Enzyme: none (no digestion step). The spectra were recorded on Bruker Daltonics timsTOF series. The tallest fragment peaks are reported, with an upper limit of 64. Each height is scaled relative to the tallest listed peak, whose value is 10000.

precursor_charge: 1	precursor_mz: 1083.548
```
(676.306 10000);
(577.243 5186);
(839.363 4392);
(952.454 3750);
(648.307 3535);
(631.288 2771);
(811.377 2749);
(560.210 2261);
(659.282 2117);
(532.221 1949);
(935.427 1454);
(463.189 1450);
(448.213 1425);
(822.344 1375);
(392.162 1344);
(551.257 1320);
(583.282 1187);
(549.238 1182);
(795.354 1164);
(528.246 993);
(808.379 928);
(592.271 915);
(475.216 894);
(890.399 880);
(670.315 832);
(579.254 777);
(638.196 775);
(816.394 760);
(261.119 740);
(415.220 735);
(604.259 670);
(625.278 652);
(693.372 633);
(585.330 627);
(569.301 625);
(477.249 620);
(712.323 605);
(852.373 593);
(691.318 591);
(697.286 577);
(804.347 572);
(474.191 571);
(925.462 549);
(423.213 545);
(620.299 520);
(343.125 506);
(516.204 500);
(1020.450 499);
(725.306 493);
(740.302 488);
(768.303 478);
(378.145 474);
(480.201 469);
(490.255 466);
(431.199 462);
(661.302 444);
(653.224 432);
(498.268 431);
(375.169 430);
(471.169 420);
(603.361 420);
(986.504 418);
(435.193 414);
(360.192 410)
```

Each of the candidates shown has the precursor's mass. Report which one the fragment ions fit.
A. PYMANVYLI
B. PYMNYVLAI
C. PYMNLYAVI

A fits best. How many b and y ions does each candidate match? 8 for A, 4 for B and 4 for C.

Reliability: confident
Annotation:
b2	261.119
b3	392.162
internal ANVY	448.213
b4	463.189
internal NVYL	490.255
a5	549.238
b5-NH3	560.210
b5	577.243
a6	648.307
b6-NH3	659.282
b6	676.306
a7	811.377
b7-NH3	822.344
b7	839.363
b8-NH3	935.427
b8	952.454
y8	986.504